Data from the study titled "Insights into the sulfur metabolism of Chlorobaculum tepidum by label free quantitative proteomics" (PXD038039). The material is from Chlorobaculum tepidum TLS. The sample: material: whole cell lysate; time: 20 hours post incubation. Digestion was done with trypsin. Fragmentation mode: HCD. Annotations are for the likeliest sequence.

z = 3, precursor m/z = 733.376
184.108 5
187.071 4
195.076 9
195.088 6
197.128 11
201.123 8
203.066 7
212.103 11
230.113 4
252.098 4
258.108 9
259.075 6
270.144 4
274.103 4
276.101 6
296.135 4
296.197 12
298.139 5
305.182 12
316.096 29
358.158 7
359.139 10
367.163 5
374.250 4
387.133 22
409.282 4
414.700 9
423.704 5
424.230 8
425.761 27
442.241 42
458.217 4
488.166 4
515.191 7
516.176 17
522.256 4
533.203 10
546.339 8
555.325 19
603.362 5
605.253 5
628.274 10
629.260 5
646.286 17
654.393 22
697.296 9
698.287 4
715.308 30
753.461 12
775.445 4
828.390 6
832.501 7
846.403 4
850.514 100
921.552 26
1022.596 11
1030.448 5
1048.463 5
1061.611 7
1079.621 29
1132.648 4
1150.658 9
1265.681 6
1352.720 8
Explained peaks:
305.182 → y(3) +GTK
442.241 → y(4) +H
555.325 → y(5) +I
654.393 → y(6) +V
753.461 → y(7) +V
850.514 → y(8) +P
425.761 → y(8)(2+)
921.552 → y(9) +A
1022.596 → y(10) +T
1079.621 → y(11) +G
1150.658 → y(12) +A
1265.681 → y(13) +D
1352.720 → y(14) +S
276.101 → b(2) +QM(ox)
533.203 → b(5) +GAE
646.286 → b(6) +I
846.403 → b(8) +SL
1048.463 → b(10) +SD
424.230 → y(4)-H2O
832.501 → y(8)-H2O
1061.611 → y(11)-H2O
1132.648 → y(12)-H2O
212.103 → b(2)-CH4SO
259.075 → b(2)-NH3
316.096 → b(3)-NH3
387.133 → b(4)-NH3
515.191 → b(5)-H2O
516.176 → b(5)-NH3
628.274 → b(6)-H2O
629.260 → b(6)-NH3
715.308 → b(7)-H2O
828.390 → b(8)-H2O
1030.448 → b(10)-H2O
187.071 → int. DA
195.088 → int. HG
197.128 → int. PV
201.123 → int. IS
203.066 → int. SD
230.113 → int. AGT
258.108 → int. GAE
270.144 → int. TAP
274.103 → int. SDA
296.135 → int. HGT
296.197 → int. PVV
409.282 → int. PVVI
546.339 → int. PVVIH
603.362 → int. PVVIHG
Best hit: QM(ox)GAEISLSDAGTAPVVIHGTK (0.99)
PTMs: oxidation on M2
Chemical formula: C93H156N26O33S
Share of listed intensity explained: 87%
Backbone bonds with an ion: 15 of 21
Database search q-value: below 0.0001
Species: Chlorobaculum tepidum
Neutral mass: 2197.106 Da
Residues the ladder does not order: Q1-M2, G3-E5, S7-L8, G20-K22